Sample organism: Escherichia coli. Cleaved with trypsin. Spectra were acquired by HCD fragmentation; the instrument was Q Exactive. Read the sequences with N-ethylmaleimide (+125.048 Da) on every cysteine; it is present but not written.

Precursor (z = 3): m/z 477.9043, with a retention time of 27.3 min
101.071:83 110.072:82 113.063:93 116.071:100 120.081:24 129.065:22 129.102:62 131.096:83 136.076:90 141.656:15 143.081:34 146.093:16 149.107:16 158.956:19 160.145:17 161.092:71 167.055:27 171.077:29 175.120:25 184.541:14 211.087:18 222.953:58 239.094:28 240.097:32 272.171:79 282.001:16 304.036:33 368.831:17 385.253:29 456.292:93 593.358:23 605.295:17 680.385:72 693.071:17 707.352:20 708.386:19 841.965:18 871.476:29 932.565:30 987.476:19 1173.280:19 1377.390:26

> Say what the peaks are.
175.120,y1
272.171,y2
385.253,y3
456.292,y4
593.358,y5
680.385,y6
171.077,b2-H2O
161.092,a2
101.071,immonium Q
110.072,immonium H
136.076,immonium Y

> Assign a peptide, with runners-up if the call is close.
  STQQSGYSHAIPR (prob. 99%)

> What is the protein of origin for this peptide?
Protein YhjJ (yhjJ, P37648), residues 71 to 83.

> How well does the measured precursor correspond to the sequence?
Calculation gives m/z 477.9040, hence an error of +0.6 ppm.